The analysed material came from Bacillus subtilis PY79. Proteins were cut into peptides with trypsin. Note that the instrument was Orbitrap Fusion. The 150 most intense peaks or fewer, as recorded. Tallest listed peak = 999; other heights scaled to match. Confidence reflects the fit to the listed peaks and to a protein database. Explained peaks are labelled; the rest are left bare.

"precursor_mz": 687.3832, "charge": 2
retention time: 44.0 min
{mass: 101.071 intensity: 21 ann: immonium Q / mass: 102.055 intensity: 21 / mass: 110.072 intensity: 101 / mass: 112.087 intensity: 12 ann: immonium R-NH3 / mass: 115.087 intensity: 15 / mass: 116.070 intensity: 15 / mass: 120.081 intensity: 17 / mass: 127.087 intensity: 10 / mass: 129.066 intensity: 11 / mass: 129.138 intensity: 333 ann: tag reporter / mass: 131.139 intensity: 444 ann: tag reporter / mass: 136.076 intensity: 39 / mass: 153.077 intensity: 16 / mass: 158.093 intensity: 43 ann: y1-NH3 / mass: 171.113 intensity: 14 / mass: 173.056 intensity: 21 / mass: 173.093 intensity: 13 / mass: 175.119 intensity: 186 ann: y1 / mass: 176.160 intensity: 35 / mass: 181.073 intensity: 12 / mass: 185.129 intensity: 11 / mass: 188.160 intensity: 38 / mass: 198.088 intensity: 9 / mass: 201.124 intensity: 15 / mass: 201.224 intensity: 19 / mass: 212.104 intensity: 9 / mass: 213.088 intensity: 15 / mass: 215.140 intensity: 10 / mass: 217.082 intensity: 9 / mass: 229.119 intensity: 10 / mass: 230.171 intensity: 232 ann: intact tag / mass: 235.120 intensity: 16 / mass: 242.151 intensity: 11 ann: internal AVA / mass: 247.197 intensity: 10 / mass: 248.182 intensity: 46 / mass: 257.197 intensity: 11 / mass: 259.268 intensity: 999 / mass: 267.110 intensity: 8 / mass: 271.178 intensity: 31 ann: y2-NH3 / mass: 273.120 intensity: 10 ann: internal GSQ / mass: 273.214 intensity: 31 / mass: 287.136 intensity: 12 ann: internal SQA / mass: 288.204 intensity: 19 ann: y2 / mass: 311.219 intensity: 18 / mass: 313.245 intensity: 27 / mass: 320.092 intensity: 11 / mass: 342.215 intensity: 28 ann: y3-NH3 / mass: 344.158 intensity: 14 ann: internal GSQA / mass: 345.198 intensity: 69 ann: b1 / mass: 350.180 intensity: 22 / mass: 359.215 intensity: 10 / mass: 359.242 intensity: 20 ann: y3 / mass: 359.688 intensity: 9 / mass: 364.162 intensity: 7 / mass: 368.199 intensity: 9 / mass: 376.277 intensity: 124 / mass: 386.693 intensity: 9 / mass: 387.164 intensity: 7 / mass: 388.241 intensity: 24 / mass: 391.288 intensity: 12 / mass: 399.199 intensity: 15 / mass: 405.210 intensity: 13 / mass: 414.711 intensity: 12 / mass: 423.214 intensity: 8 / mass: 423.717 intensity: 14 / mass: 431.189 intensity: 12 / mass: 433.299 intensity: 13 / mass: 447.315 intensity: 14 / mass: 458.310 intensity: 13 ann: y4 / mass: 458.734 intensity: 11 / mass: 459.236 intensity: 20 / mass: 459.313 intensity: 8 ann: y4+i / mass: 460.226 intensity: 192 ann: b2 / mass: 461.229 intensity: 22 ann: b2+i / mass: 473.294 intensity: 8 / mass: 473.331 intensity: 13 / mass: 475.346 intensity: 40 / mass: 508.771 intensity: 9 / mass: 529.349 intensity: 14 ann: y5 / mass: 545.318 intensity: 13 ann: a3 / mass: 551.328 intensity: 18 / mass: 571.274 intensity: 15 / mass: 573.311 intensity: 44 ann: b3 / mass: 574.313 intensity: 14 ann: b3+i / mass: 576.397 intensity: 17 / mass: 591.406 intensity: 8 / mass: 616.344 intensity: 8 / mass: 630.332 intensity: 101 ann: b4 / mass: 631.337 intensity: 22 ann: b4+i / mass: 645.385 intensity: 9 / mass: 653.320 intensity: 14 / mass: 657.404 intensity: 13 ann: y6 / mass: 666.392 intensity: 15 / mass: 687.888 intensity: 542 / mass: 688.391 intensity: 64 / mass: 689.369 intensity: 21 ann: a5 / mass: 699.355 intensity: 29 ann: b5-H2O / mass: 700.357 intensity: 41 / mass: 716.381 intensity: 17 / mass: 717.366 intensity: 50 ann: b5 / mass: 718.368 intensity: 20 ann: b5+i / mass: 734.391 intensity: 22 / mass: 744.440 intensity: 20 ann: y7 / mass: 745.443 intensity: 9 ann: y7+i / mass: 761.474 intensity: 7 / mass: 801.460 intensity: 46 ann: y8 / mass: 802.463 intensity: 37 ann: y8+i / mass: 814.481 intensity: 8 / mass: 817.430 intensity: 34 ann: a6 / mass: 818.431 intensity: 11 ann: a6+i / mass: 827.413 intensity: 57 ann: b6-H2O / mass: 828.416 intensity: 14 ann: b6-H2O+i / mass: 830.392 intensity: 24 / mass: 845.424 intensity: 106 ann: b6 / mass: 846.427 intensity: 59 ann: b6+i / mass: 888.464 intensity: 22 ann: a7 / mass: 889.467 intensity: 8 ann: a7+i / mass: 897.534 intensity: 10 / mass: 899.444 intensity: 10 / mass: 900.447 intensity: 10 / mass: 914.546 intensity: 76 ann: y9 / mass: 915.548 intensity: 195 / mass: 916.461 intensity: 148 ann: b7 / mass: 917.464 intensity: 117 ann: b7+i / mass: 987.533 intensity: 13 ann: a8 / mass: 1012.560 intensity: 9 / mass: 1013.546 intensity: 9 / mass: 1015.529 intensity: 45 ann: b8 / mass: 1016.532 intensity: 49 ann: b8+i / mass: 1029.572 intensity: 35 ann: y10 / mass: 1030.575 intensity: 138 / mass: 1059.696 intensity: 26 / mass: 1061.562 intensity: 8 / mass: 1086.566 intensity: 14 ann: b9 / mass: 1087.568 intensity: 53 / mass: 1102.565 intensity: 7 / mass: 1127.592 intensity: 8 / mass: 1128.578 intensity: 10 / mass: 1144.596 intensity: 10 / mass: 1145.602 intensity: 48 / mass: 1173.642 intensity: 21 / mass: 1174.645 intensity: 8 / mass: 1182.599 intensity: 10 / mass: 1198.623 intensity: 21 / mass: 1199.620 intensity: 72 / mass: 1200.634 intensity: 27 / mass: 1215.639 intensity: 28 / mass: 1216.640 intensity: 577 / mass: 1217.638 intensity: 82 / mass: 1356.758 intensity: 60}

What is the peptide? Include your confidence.
[TMT6plex]-DDLGSQAVALR
Estimated probability: 99%

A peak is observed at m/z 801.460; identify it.
For m/z 801.460, the assignment is y8: the last 8 residues (GSQAVALR), charge 1+.

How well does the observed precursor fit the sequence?
m/z (calc) = 687.3829; error = +0.4 ppm.

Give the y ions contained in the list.
y1, y2, y3, y4, y5, y6, y7, y8, y9 and y10.

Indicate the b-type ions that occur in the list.
b1, b2, b3, b4, b5, b6, b7, b8 and b9.